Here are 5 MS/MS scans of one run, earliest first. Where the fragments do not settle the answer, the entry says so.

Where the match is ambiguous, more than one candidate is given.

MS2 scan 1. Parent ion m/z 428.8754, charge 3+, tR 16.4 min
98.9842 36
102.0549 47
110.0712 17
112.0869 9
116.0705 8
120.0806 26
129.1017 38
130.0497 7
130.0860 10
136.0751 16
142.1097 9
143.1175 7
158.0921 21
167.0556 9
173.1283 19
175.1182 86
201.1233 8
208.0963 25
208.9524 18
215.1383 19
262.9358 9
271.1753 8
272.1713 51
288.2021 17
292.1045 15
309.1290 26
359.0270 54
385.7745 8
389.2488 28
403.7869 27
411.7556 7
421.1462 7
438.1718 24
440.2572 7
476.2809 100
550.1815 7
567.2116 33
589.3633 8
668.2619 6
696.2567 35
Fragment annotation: 175.1182 -> y1 +R | 288.2021 -> y2 +L | 389.2488 -> y3 +T | 476.2809 -> y4 +S | 589.3633 -> y5 +I | 309.1290 -> b2 +(+57.02)-NH | 438.1718 -> b3 +E | 567.2116 -> b4 +E | 696.2567 -> b5 +E | 158.0921 -> y1-17 | 271.1753 -> y2-17 | 292.1045 -> b2-17 | 421.1462 -> b3-17 | 550.1815 -> b4-17 | 668.2619 -> a5 | 173.1283 -> internal-IS-28 | 201.1233 -> internal-IS | 215.1383 -> internal-TL | 102.0549 -> immonium E | 110.0712 -> immonium H | 112.0869 -> immonium R-17
What it could be:
1. (+57.02)-NHEEEISTLR: weak
2. NH(+57.02)EEEISTLR: very weak
Same sequence; the site is what is uncertain.
Neutral mass: 1283.604 Da

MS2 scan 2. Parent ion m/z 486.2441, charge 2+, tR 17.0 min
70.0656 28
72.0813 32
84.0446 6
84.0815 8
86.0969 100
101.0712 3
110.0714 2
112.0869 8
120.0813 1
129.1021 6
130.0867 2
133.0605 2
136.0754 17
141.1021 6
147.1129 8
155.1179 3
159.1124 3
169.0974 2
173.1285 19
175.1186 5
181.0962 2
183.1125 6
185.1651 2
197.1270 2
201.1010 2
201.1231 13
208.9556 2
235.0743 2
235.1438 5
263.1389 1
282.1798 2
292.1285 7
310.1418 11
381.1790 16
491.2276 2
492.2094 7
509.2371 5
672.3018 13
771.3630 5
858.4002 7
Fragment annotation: 147.1129 -> y1 +K | 310.1418 -> y2 +M(+31.99) | 381.1790 -> y3 +A | 509.2371 -> y4 +Q | 672.3018 -> y5 +Y | 771.3630 -> y6 +V | 858.4002 -> y7 +S | 201.1231 -> b2 +LS | 129.1021 -> y1-18 | 130.0867 -> y1-17 | 491.2276 -> y4-18 | 492.2094 -> y4-17 | 183.1125 -> b2-18 | 282.1798 -> b3-18 | 173.1285 -> a2 | 235.0743 -> internal-AM(+31.99) | 235.1438 -> internal-VY-28 | 263.1389 -> internal-VY | 292.1285 -> internal-YQ | 72.0813 -> immonium V | 84.0446 -> immonium Q-17 | 84.0815 -> immonium K-17 | 86.0969 -> immonium L/I | 101.0712 -> immonium Q | 136.0754 -> immonium Y
What it could be:
1. LSVYQAM(+31.99)K: strong
Precursor error: -5.9 ppm; Cleavages seen: 7 of 7; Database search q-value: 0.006; Neutral mass: 970.474 Da; Residues the ladder does not order: none

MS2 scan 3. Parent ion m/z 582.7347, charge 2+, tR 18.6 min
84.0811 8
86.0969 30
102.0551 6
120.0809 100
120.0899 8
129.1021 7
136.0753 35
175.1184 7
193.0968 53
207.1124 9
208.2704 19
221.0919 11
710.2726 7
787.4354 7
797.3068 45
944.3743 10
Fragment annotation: 175.1184 -> y1 +R | 710.2726 -> y5 | 797.3068 -> y6 +S | 944.3743 -> y7 +F | 221.0919 -> b2 +GY | 193.0968 -> a2 | 102.0551 -> immonium E | 120.0809 -> immonium F | 136.0753 -> immonium Y
What it could be:
1. GYFSEEM(+31.99)NR: strong
Precursor error: -0.4 ppm; Cleavages seen: 4 of 8; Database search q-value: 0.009; Neutral mass: 1163.455 Da; Residues the ladder does not order: G1-Y2, E5-N8

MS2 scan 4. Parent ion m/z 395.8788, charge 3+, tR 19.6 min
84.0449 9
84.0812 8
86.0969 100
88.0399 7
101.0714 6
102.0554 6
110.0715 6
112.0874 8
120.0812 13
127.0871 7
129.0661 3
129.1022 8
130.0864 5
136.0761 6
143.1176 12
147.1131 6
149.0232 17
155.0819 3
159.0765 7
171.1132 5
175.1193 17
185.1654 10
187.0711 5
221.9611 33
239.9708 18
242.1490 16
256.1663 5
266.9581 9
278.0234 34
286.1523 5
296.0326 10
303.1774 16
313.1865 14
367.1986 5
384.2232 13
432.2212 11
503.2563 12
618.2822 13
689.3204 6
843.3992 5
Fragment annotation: 175.1193 -> y1 +R | 303.1774 -> y2 +Q | 432.2212 -> y3 +E | 503.2563 -> y4 +A | 618.2822 -> y5 +D | 689.3204 -> y6 +A | 242.1490 -> b2 +LQ | 313.1865 -> b3 +A | 384.2232 -> b4 +A | 286.1523 -> y2-17 | 367.1986 -> b4-17 | 159.0765 -> internal-AD-28 | 187.0711 -> internal-AD | 256.1663 -> internal-AAI | 84.0449 -> immonium E-18 | 86.0969 -> immonium L/I | 88.0399 -> immonium D | 101.0714 -> immonium Q | 102.0554 -> immonium E | 112.0874 -> immonium R-17
What it could be:
1. LQAAIADAEQR: very strong
Precursor error: -0.3 ppm; Cleavages seen: 9 of 10; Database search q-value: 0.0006; Neutral mass: 1184.615 Da; Peptide ends: one end was not made by the enzyme; Residues the ladder does not order: L1-Q2

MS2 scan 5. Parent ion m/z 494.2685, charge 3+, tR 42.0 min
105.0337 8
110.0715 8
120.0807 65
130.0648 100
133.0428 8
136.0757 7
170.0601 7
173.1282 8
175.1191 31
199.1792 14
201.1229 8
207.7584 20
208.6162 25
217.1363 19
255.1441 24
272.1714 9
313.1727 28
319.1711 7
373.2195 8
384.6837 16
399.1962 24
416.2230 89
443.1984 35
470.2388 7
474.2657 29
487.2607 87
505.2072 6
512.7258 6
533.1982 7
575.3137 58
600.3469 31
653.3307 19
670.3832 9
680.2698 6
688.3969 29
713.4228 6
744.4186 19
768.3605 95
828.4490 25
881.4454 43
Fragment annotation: 175.1191 -> y1 +R | 319.1711 -> y3 +GS | 416.2230 -> y4 +P | 208.6162 -> y4^2 | 487.2607 -> y5 +A | 600.3469 -> y6 +I | 713.4228 -> y7 +L | 828.4490 -> y8 +D | 443.1984 -> b4 | 653.3307 -> b6 +PL | 768.3605 -> b7 +D | 384.6837 -> b7^2 | 881.4454 -> b8 +L | 399.1962 -> y4-17 | 470.2388 -> y5-17
What it could be:
1. N(+0.98)GRNPLDLIAPGSR: moderate
2. NGRN(+0.98)PLDLIAPGSR: very weak
Same sequence; the site is what is uncertain.
Neutral mass: 1479.784 Da

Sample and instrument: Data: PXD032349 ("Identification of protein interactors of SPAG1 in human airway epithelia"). The sample analysed here came from Homo sapiens. Enzyme used for proteolysis: trypsin. Instrument used: Q Exactive HF. Fragmentation used: HCD.